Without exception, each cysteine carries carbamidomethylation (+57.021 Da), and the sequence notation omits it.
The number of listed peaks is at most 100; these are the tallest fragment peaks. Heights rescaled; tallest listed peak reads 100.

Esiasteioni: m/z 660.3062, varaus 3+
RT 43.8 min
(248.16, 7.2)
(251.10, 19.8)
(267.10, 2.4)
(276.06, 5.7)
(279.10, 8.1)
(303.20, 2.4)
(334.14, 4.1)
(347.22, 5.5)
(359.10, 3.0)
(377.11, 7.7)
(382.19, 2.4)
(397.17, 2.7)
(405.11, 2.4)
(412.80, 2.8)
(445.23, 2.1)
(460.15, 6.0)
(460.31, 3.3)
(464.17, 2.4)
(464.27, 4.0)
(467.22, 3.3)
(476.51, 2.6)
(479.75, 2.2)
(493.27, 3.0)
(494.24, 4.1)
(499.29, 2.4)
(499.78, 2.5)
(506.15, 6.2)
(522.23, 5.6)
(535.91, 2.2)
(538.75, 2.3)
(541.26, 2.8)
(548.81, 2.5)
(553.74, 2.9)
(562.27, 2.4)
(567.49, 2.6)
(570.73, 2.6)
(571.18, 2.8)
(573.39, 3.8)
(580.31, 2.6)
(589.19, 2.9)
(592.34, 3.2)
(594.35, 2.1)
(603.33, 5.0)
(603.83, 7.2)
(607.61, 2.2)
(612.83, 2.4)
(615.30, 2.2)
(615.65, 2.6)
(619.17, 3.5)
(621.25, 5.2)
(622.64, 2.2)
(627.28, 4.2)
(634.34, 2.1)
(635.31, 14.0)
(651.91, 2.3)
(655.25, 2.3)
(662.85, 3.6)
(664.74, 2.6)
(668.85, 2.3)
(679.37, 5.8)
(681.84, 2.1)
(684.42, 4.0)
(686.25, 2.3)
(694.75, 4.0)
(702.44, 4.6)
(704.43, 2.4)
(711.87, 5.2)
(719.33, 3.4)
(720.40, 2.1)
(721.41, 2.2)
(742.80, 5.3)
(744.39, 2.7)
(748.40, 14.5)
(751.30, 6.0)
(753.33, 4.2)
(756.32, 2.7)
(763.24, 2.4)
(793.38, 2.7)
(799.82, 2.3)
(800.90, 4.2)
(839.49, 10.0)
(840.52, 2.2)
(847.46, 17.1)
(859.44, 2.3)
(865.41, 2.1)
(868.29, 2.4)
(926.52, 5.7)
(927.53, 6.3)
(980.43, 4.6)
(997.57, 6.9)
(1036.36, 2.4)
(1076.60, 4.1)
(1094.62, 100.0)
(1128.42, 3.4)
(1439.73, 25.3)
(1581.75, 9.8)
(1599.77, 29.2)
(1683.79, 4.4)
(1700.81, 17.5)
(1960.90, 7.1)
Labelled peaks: 248.16 -> y2, 251.10 -> a2, 276.06 -> internal-CD, 279.10 -> b2, 347.22 -> y3, 377.11 -> internal-TCD, 460.31 -> y4, 467.22 -> internal-SHEI, 493.27 -> internal-HEIL, 499.29 -> y9^2, 506.15 -> internal-CDTE, 522.23 -> internal-PASHE, 573.39 -> y5, 603.33 -> y11-18^2, 603.83 -> y11-17^2, 635.31 -> internal-PASHEI, 662.85 -> y12^2, 684.42 -> y6-18, 694.75 -> b12-18^2, 702.44 -> y6, 711.87 -> y13-17^2, 751.30 -> b13-18^2, 839.49 -> y7, 926.52 -> y8, 927.53 -> y8+i, 997.57 -> y9, 1076.60 -> y10-18, 1094.62 -> y10, 1439.73 -> y13, 1581.75 -> y14-18, 1599.77 -> y14, 1683.79 -> y15-17, 1700.81 -> y15
First choice: DYTCDTEPASHEILVTK
Reliability: confident
Modifications: only the fixed ones | Precursor mass error: -1.1 ppm | Cleavages seen: 13 of 16 | Residues the ladder does not order: D1-Y2, T6-E7, T16-K17

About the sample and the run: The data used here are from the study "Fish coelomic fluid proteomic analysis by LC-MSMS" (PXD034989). Proteins were cut into peptides with trypsin. The data come from timsTOF Pro.